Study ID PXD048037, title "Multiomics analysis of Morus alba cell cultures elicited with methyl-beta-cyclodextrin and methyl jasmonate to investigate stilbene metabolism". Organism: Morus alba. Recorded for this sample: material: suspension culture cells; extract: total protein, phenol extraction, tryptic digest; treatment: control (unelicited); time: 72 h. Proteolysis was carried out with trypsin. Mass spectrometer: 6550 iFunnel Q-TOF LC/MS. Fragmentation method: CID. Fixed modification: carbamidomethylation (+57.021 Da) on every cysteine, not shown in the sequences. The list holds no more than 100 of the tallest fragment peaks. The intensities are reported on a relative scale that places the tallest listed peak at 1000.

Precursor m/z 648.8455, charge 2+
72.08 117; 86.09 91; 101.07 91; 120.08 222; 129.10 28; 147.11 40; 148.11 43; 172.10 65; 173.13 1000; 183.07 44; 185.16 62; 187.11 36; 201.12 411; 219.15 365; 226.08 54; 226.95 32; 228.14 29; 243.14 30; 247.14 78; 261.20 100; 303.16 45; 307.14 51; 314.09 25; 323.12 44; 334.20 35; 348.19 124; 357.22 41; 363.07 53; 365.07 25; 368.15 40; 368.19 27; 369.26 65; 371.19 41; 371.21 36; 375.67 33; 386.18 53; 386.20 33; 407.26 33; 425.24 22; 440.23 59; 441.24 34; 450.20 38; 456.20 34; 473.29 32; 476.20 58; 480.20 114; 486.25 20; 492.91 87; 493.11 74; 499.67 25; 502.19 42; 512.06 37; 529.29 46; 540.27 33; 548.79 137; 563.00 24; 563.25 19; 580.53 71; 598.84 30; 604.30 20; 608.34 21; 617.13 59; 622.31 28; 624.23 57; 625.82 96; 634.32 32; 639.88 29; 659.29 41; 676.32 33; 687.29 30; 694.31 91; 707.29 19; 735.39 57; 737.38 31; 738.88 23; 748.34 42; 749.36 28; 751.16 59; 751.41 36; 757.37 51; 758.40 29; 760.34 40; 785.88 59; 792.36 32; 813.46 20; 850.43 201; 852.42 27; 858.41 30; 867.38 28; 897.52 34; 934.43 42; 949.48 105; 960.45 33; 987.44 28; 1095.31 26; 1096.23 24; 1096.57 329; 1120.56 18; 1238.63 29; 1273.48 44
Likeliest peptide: TVFVDNVDFLK - firm
Modifications: none
Elemental formula: C61H93N13O18
Theoretical neutral mass: 1295.6762 Da
Mass error: +0.2 ppm
Matched intensity: 50%
Neutral mass: 1295.676 Da
What each peak is: [(407.26, "y3 +FLK"), (735.39, "y6 +NVD"), (850.43, "y7 +D"), (949.48, "y8 +V"), (1096.57, "y9 +F"), (548.79, "y9^2"), (201.12, "b2 +TV"), (348.19, "b3 +F"), (676.32, "b6 +VDN"), (129.10, "y1-H2O"), (540.27, "y9-NH3^2"), (659.29, "b6-NH3"), (757.37, "b7-H2O"), (173.13, "a2"), (219.15, "int. VF-CO"), (247.14, "int. VF"), (72.08, "V immonium"), (86.09, "L/I immonium"), (120.08, "F immonium")]